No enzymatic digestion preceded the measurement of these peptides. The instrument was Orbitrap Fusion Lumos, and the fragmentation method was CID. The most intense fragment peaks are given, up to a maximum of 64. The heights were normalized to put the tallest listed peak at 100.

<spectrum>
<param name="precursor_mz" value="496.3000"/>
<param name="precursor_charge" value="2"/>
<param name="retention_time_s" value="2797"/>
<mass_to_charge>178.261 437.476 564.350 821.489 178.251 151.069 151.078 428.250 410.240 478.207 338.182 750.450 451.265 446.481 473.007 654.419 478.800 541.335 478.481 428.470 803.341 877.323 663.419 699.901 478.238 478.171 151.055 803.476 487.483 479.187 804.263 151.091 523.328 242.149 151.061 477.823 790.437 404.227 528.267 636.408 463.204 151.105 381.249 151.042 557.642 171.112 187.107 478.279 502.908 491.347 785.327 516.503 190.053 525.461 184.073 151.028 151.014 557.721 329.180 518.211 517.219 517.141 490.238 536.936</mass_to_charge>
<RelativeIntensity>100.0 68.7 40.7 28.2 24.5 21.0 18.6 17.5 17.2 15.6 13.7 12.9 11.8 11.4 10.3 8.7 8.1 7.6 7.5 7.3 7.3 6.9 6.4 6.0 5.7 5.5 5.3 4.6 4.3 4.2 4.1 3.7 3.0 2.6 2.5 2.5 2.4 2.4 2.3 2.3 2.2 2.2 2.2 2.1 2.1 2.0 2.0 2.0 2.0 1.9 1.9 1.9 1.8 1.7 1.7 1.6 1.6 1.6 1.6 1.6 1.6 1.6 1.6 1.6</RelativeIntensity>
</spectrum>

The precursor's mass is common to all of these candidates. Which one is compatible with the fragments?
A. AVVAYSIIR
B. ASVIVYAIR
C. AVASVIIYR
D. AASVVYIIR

C, i.e. AVASVIIYR. Number of matched b and y ions: 2 for A, 0 for B, 12 for C and 4 for D.

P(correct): 99%
Ion assignments: 564.350 (y4), 821.489 (y7), 428.250 (b5), 410.240 (b5-H2O), 338.182 (y2), 750.450 (y6), 451.265 (y3), 654.419 (b7), 541.335 (b6), 663.419 (y5), 803.476 (y7-H2O), 523.328 (b6-H2O), 242.149 (b3), 636.408 (b7-H2O), 171.112 (b2), 329.180 (b4)